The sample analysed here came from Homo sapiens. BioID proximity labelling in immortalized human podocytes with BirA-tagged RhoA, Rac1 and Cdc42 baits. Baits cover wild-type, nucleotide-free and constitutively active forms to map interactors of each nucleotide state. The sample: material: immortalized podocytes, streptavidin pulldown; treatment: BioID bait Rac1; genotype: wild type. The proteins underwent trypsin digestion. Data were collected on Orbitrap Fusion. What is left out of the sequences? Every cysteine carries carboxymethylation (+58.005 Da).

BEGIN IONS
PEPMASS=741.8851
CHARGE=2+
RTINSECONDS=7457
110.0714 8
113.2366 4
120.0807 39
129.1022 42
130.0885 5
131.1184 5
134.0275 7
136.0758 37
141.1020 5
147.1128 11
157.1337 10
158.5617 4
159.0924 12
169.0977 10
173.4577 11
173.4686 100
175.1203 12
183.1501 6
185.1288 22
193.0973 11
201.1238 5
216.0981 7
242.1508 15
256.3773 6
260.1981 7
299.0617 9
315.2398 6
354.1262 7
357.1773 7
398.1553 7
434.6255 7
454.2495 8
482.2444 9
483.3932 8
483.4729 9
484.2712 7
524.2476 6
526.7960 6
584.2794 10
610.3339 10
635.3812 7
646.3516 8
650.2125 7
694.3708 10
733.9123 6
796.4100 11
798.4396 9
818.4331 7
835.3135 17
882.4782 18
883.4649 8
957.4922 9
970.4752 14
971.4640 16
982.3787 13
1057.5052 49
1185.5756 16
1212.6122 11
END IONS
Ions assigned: 175.1203 y1 | 796.4100 y6 | 970.4752 y8 | 1057.5052 y9 | 1185.5756 y10 | 185.1288 b2 | 584.2794 y10-18^2 | 157.1337 a2 | 120.0807 immonium F
Hits:
1. LALQSSSCLSLFR	99%
Calculated mass: 1481.7548 Da
Protein: Nck-associated protein 1 (NCKAP1, Q9Y2A7)
Taxon: Homo sapiens